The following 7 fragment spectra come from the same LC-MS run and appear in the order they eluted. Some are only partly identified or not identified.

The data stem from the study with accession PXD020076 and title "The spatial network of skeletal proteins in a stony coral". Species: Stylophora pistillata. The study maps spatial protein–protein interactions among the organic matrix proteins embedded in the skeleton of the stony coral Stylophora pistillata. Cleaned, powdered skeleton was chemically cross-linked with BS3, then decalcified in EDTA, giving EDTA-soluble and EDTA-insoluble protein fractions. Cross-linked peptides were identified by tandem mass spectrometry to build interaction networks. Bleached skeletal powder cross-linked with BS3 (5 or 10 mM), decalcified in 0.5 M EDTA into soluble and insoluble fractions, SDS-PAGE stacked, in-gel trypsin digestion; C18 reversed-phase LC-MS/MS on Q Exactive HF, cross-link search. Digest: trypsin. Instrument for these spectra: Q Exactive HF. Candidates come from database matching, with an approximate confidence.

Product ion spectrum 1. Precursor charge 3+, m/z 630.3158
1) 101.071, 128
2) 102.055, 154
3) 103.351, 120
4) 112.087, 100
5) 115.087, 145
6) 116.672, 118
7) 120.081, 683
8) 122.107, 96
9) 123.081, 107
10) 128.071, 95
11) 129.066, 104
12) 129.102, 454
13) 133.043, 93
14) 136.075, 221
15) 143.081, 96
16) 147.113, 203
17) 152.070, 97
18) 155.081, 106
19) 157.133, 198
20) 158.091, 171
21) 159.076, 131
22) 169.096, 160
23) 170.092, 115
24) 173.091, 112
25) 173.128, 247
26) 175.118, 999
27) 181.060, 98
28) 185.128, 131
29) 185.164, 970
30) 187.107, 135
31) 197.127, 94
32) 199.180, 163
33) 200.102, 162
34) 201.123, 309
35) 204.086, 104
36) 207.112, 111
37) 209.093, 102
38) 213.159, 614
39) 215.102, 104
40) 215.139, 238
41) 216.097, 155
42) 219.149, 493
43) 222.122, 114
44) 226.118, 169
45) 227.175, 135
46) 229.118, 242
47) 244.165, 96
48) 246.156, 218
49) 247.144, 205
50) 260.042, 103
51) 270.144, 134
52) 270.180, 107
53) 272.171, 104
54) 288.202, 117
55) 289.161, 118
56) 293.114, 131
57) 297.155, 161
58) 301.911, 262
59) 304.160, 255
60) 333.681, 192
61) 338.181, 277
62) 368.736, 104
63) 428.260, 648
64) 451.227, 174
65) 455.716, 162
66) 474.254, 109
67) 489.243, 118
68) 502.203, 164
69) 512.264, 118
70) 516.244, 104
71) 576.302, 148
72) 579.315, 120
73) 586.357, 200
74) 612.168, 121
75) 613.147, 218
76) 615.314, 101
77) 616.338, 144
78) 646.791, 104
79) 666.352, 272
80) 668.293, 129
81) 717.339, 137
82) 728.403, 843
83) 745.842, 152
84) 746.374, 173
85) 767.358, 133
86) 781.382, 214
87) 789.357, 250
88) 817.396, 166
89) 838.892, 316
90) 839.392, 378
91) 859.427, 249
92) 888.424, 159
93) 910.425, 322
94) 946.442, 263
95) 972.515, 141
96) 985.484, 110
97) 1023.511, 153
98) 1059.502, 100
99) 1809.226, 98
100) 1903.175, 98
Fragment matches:
m/z 102.06: immonium E
m/z 112.09: immonium R-17
m/z 120.08: immonium F
m/z 133.04: immonium C(cam)
m/z 158.09: y(1)-17
m/z 175.12: y(1)
m/z 185.16: a(2)
m/z 213.16: b(2)
m/z 226.12: y(3)^2
m/z 304.16: y(2)
m/z 333.68: y(5)^2
m/z 451.23: y(3)
m/z 455.72: y(7)^2
m/z 666.35: y(5)
m/z 781.38: y(6)
m/z 910.43: y(7)
Putative peptide: IVVSSTC[Carbamidomethyl]KTEDSKFER picked at isotope +3 90%
Calculated mass: 1884.9251 Da; Matched intensity: 28%

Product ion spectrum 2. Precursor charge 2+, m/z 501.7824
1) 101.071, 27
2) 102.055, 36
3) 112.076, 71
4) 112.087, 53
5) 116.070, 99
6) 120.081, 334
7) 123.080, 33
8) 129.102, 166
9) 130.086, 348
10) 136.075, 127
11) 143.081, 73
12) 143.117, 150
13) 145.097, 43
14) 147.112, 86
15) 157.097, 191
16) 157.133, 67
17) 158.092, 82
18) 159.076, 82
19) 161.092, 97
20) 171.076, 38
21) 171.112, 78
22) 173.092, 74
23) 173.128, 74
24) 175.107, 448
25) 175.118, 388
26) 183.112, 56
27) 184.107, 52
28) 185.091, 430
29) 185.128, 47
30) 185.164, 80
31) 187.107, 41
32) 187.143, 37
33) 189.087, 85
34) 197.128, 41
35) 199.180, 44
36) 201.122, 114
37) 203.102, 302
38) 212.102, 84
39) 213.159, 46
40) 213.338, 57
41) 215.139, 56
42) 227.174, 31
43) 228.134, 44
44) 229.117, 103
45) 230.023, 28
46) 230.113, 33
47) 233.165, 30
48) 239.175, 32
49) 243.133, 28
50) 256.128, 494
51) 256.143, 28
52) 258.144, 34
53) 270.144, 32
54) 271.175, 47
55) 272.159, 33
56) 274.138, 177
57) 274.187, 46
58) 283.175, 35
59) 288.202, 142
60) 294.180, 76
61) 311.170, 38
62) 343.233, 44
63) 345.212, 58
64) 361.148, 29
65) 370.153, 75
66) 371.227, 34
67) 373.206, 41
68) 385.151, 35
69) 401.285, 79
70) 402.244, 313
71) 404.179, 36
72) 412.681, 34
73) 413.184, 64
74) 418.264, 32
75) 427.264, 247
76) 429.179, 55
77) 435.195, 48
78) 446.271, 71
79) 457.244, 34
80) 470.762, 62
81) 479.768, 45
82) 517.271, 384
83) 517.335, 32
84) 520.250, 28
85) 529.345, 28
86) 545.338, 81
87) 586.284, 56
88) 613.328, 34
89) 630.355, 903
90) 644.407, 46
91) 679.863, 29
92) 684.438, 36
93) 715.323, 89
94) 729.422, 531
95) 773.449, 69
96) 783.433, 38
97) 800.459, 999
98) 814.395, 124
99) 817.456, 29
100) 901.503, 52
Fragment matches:
m/z 112.09: immonium R-17
m/z 143.12: internal AV-28
m/z 145.10: internal TA-28
m/z 158.09: y(1)-17
m/z 171.11: internal AV
m/z 173.09: internal TA
m/z 175.11: a(2)
m/z 175.12: y(1)
m/z 185.09: b(2)-18
m/z 185.16: internal VL-28
m/z 201.12: internal LN[Deamidated]-28
m/z 203.10: b(2)
m/z 213.16: internal VL
m/z 228.13: internal NL
m/z 229.12: internal LN[Deamidated]
m/z 256.13: b(3)-18
m/z 271.18: y(2)-17
m/z 272.16: internal TAV
m/z 274.14: b(3)
m/z 288.20: y(2)
m/z 345.21: a(4)
m/z 373.21: b(4)
m/z 402.24: y(3)
m/z 517.27: y(4)
m/z 613.33: y(5)-17
m/z 630.36: y(5)
m/z 729.42: y(6)
m/z 783.43: y(7)-17
m/z 800.46: y(7)
m/z 901.50: y(8)
Putative peptide: TTAVLN[Deamidated]NLR 95%
Calculated mass: 1001.5506 Da; Precursor mass error: -0.3 ppm; Matched intensity: 59%

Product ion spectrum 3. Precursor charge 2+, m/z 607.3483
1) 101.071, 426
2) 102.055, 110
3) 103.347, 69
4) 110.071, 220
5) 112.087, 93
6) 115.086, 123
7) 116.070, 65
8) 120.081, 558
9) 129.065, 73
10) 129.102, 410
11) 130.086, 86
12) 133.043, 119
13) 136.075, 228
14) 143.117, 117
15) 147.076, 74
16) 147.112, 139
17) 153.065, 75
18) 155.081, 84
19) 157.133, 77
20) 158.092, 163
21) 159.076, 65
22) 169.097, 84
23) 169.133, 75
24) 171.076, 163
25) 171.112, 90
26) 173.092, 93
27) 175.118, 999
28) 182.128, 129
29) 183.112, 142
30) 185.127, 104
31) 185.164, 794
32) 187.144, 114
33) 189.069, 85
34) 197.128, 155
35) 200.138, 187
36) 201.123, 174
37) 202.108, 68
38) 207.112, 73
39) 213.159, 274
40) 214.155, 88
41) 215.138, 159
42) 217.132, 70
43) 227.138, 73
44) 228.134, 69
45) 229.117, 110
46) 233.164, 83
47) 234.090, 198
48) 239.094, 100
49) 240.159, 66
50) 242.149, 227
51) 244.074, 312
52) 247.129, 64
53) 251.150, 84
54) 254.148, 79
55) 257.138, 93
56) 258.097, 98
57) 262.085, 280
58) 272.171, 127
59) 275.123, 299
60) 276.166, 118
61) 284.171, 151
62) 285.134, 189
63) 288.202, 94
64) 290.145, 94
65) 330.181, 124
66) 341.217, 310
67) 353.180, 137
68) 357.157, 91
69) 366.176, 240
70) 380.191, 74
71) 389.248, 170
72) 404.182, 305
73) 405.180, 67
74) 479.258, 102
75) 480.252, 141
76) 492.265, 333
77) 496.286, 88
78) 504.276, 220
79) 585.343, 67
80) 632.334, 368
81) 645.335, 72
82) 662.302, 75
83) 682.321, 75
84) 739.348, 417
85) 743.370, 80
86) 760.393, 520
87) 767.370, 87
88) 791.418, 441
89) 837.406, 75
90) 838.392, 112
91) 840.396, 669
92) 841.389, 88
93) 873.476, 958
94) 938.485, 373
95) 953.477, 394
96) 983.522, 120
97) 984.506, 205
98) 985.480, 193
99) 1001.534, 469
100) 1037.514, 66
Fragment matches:
m/z 101.07: immonium Q
m/z 112.09: immonium R-17
m/z 158.09: y(1)-17
m/z 175.12: y(1)
m/z 185.16: a(2)
m/z 213.16: b(2)
m/z 276.17: y(2)
m/z 341.22: b(3)
m/z 389.25: y(3)
m/z 492.27: y(8)-18^2
m/z 504.28: y(4)
m/z 632.33: y(5)
m/z 743.37: y(6)-17
m/z 760.39: y(6)
m/z 873.48: y(7)
m/z 983.52: y(8)-18
m/z 984.51: y(8)-17
m/z 1001.53: y(8)
Putative peptide: VLQLQQN[Deamidated]LTR 98%
Calculated mass: 1212.6826 Da; Precursor mass error: -0.5 ppm; Matched intensity: 35%

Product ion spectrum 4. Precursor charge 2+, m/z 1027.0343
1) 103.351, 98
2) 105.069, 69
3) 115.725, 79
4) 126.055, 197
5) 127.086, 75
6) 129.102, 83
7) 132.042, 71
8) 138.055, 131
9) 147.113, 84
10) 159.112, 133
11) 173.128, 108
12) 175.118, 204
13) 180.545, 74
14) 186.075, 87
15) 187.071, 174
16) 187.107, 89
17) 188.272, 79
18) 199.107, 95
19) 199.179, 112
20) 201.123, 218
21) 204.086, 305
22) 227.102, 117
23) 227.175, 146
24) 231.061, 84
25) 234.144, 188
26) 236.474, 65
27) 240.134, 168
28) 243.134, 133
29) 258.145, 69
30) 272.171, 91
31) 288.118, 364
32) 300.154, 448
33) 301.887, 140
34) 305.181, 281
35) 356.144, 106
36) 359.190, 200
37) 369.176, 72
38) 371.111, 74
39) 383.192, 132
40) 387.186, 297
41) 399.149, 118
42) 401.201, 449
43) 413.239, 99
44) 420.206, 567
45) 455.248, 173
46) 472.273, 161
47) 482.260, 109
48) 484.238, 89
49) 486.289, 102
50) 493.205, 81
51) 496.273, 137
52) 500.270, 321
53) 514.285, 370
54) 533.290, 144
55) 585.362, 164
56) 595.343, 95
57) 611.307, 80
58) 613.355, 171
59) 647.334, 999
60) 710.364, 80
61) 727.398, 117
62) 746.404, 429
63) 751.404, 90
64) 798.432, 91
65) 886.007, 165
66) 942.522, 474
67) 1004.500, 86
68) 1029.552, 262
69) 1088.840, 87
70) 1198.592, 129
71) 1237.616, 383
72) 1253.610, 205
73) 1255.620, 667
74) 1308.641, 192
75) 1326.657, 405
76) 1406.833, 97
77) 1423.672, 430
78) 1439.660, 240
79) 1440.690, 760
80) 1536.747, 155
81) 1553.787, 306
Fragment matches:
m/z 129.10: y(1)-18
m/z 147.11: y(1)
m/z 173.13: a(2)
m/z 201.12: b(2)
m/z 234.14: y(2)
m/z 240.13: b(3)-18
m/z 258.15: b(3)
m/z 288.12: internal TGE
m/z 300.15: internal GEL
m/z 359.19: a(4)
m/z 369.18: b(4)-18
m/z 387.19: b(4)
m/z 401.20: internal TGEL
m/z 413.24: internal GELL
m/z 472.27: a(5)
m/z 482.26: b(5)-18
m/z 500.27: b(5)
m/z 585.36: a(6)
m/z 595.34: b(6)-18
m/z 613.36: b(6)
m/z 710.36: b(7)-17
m/z 727.40: b(7)
m/z 798.43: b(8)
m/z 1198.59: y(11)
m/z 1237.62: y(12)-18
m/z 1255.62: y(12)
m/z 1308.64: y(13)-18
m/z 1326.66: y(13)
m/z 1423.67: y(14)-17
m/z 1440.69: y(14)
m/z 1536.75: y(15)-17
m/z 1553.79: y(15)
Putative peptide: VTGELLNAGHSP[Oxidation]VVNIDSSK 50%; alternatively VTGELLNAGH[Oxidation]SPVVNIDSSK 20%; alternatively something unlisted 30%

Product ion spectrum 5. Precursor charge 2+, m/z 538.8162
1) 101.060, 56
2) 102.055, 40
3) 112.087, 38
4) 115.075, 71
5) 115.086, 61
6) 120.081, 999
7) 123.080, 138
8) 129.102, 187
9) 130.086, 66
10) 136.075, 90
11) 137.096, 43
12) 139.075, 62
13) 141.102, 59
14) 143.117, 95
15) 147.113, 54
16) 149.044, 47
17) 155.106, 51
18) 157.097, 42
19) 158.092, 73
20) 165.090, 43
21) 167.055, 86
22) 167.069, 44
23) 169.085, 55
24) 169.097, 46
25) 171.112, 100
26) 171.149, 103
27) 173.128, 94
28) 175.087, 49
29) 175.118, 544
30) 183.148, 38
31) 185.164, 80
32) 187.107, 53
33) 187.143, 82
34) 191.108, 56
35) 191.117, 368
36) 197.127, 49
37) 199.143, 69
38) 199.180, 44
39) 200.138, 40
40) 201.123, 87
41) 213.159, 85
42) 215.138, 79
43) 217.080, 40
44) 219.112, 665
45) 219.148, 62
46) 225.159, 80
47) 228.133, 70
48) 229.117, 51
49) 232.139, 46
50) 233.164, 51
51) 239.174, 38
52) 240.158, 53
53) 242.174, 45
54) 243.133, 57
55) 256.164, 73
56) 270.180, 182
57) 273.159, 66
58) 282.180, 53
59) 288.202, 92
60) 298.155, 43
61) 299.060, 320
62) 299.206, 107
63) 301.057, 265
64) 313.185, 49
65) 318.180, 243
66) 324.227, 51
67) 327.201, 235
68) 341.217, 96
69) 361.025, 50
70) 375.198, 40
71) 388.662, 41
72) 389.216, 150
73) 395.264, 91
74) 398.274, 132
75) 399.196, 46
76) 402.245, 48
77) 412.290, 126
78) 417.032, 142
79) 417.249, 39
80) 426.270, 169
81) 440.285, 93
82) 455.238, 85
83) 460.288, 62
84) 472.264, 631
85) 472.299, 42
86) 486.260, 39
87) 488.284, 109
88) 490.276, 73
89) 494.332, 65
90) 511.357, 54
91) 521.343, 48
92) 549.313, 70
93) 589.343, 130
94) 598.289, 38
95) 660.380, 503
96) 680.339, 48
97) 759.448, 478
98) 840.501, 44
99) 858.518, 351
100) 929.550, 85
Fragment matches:
m/z 112.09: immonium R-17
m/z 120.08: immonium F
m/z 143.12: internal AV-28
m/z 158.09: y(1)-17
m/z 171.11: internal AV
m/z 171.15: internal VV-28
m/z 175.12: y(1)
m/z 191.12: a(2)
m/z 199.14: internal VV
m/z 219.11: b(2)
m/z 270.18: internal AVV
m/z 288.20: y(2)
m/z 318.18: b(3)
m/z 341.22: internal AVVA
m/z 417.25: b(4)
m/z 460.29: a(5)
m/z 472.26: y(3)-18
m/z 488.28: b(5)
m/z 490.28: y(3)
m/z 589.34: y(4)
m/z 660.38: y(5)
m/z 759.45: y(6)
m/z 858.52: y(7)
m/z 929.55: y(8)
Putative peptide: FAVVAVW[Oxidation]LR 90%
Calculated mass: 1075.6179 Da; Precursor mass error: -0.0 ppm; Matched intensity: 52%

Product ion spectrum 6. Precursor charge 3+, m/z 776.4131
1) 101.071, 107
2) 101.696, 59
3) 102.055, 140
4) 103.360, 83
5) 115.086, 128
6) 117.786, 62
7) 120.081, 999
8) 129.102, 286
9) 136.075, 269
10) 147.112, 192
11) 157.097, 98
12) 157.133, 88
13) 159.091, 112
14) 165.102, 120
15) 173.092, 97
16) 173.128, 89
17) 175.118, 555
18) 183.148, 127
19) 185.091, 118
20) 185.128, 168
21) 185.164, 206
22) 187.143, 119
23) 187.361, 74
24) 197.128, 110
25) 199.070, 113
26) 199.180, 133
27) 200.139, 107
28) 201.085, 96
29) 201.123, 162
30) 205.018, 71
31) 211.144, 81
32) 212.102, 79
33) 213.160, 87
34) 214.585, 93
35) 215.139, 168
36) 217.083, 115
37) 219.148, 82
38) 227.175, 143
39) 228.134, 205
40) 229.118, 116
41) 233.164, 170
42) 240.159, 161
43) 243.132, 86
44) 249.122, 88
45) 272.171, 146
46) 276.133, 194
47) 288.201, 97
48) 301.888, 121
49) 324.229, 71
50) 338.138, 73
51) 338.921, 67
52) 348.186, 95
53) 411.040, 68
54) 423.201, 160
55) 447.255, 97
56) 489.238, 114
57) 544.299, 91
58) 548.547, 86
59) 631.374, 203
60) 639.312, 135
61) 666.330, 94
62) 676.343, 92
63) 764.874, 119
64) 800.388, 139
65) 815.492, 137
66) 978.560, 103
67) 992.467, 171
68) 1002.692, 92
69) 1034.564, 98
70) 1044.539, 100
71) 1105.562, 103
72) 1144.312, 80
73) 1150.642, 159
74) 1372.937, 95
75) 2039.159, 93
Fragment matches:
m/z 129.10: y(1)-18
m/z 136.08: immonium Y
m/z 147.11: y(1)
m/z 200.14: a(2)
m/z 228.13: b(2)
m/z 348.19: y(3)
m/z 447.26: y(4)
m/z 631.37: y(6)
m/z 639.31: b(11)^2
m/z 666.33: b(12)-17^2
m/z 815.49: y(8)
m/z 978.56: y(9)
m/z 992.47: b(8)
m/z 1150.64: y(11)
Putative peptide: NLNRPYSM[Oxidation]ALTAYALALVNSK picked at isotope +1 95%
Calculated mass: 2325.2151 Da; Matched intensity: 22%

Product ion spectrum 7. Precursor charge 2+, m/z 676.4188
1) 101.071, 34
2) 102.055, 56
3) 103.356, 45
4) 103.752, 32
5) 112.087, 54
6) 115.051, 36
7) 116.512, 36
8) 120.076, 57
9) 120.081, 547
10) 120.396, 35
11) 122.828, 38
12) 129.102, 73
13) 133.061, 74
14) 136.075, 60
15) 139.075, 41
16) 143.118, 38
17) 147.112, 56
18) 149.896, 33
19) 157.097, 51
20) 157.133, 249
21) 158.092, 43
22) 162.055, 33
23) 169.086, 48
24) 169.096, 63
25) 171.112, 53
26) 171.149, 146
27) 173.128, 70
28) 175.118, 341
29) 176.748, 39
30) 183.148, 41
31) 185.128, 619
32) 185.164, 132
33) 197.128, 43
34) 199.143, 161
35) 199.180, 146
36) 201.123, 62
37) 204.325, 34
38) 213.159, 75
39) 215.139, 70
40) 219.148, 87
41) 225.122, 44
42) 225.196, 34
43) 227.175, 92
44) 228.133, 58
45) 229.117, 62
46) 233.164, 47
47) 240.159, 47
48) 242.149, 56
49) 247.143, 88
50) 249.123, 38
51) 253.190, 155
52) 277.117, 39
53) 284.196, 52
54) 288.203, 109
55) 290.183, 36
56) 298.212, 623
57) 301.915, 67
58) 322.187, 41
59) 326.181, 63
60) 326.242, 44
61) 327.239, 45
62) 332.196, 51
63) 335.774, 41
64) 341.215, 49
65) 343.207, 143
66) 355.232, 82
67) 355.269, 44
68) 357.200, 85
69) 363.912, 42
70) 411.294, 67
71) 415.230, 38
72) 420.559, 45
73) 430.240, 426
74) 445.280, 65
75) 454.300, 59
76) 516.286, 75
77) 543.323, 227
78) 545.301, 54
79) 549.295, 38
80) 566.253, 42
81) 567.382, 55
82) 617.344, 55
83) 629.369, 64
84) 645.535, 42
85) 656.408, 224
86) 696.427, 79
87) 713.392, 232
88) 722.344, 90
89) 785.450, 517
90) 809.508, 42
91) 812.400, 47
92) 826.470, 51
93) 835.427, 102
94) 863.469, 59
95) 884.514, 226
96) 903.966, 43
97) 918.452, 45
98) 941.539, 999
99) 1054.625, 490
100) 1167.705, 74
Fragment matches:
m/z 102.06: immonium E
m/z 112.09: immonium R-17
m/z 129.10: internal GV-28
m/z 143.12: internal LG-28
m/z 157.10: internal GV
m/z 157.13: a(2)
m/z 158.09: y(1)-17
m/z 169.10: internal PA
m/z 171.11: internal LG
m/z 173.13: internal LS-28
m/z 175.12: y(1)
m/z 185.13: b(2)
m/z 199.18: internal LL-28
m/z 201.12: internal LS
m/z 227.18: internal LL
m/z 229.12: internal VE
m/z 284.20: internal LLG
m/z 298.21: b(3)
m/z 326.18: y(3)-17
m/z 343.21: y(3)
m/z 411.29: b(4)
m/z 430.24: y(4)
m/z 543.32: y(5)
m/z 567.38: b(6)
m/z 656.41: y(6)
m/z 696.43: b(7)
m/z 785.45: y(7)
m/z 809.51: b(8)
m/z 884.51: y(8)
m/z 941.54: y(9)
m/z 1054.63: y(10)
m/z 1167.71: y(11)
Putative peptide: ALLLGVELLSPAR 99%
Calculated mass: 1350.8235 Da; Precursor mass error: -0.3 ppm; Matched intensity: 58%